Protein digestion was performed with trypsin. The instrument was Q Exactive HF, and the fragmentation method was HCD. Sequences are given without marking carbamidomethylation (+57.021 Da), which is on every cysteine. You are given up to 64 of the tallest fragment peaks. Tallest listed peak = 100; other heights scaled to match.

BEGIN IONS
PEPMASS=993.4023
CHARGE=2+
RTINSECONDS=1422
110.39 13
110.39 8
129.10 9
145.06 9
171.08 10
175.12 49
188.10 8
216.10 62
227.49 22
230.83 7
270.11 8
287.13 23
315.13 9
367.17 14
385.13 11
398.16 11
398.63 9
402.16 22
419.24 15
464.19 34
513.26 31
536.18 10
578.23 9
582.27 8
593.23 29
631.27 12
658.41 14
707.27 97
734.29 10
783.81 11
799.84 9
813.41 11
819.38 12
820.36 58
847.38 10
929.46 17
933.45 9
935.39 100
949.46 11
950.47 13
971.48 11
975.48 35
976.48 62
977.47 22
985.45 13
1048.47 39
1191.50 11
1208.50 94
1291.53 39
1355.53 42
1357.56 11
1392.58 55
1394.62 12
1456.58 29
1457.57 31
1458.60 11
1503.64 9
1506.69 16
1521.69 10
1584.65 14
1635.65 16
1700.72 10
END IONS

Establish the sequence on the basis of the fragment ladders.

Taking the precursor at m/z 993.4023 with its charge of 2+, we get a neutral mass of 1984.790 Da.

y series (read from the C-terminus; start 19.018, water plus a proton):
y1 175.12: +156.10 = R
y3 464.19: +289.07 = a mass that would fit C(+57.02) + E
y4 593.23: +129.04 = E
y5 707.27: +114.04 = N
y6 820.36: +113.09 = L/I
y7 935.39: +115.03 = D
y8 1048.47: +113.08 = L/I
y9 1208.50: +160.03 = C(+57.02)
y10 1355.53: +147.03 = M(+15.99)
y11 1456.58: +101.05 = T
y12 1584.65: +128.07 = Q
The whole peptide (MH+) lies 401.15 above the last y ion, matching residues left unassigned

b series, N-terminal end first, starting from the mass of a proton (1.007):
b2 216.10: +215.09 = a mass that would fit N + T, or Q + S
b3 287.13: +71.03 = A
b4 402.16: +115.03 = D
b6 631.27: +229.11 = a mass that would fit Q + T

Reading, N- to C-terminus: <215.09>ADQTM[+15.9949]CLDLNE<289.07>R (unresolved stretches are given as masses). Any L could be I.

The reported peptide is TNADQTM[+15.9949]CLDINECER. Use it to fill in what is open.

TN weighs 215.091, for the gap of 215.09.
C[+57.0215]E weighs 289.073, for the gap of 289.07.
Peptide mass: 1984.792 Da (calculated).

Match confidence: confident
Explained peaks: y1 = 175.12; y3 = 464.19; y4 = 593.23; y5 = 707.27; y6 = 820.36; y7 = 935.39; y8 = 1048.47; y9 = 1208.50; y10 = 1355.53; y11 = 1456.58; y12 = 1584.65; b2 = 216.10; b3 = 287.13; b4 = 402.16; b6 = 631.27; y10-CH4SO = 1291.53; y11-CH4SO = 1392.58; y12-H2O++ = 783.81; b3-NH3 = 270.11; b4-NH3 = 385.13; a2 = 188.10; internal-ADQ = 315.13; internal-M[+15.9949]CLD = 536.18; y11 isotope = 1457.57